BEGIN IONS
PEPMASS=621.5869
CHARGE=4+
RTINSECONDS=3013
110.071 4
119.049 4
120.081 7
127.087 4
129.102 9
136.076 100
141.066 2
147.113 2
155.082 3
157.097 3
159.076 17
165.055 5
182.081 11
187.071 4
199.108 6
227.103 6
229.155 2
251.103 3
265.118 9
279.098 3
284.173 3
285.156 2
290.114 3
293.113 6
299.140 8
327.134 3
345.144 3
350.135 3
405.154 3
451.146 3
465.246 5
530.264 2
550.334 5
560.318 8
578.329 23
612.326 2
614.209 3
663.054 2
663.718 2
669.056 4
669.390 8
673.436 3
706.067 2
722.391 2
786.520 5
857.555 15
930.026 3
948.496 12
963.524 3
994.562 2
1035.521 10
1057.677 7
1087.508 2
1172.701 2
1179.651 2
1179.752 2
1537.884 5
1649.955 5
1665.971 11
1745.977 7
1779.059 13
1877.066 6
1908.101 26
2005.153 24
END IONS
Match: DAYEPEISRLHDSLAIERKIK, 0.99
Theoretical neutral mass: 2482.3180 Da; Mass error: +0.2 ppm; Protein match: Signal peptidase complex subunit 2 (SPCS2, Q15005); Taxon: Homo sapiens; Observed mass: 2482.318 Da
Ion assignments:
m/z 147.113: y1
m/z 673.436: y5
m/z 786.520: y6
m/z 857.555: y7
m/z 1057.677: y9
m/z 1172.701: y10
m/z 1665.971: y14
m/z 1779.059: y15
m/z 1908.101: y16
m/z 2005.153: y17
m/z 669.056: y17³⁺
m/z 187.071: b2
m/z 350.135: b3
m/z 129.102: y1-H2O
m/z 994.562: y17-NH3²⁺
m/z 159.076: a2
m/z 199.108: internal EP-CO
m/z 227.103: internal EP
m/z 265.118: internal YE-CO
m/z 293.113: internal YE
m/z 110.071: Imm-H
m/z 136.076: Imm-Y
m/z 669.390: y17³⁺+i

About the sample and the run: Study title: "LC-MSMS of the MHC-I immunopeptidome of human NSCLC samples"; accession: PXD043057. The sample originates from Homo sapiens. Digestion protocol: none (no protease). Acquisition instrument: orbitrap.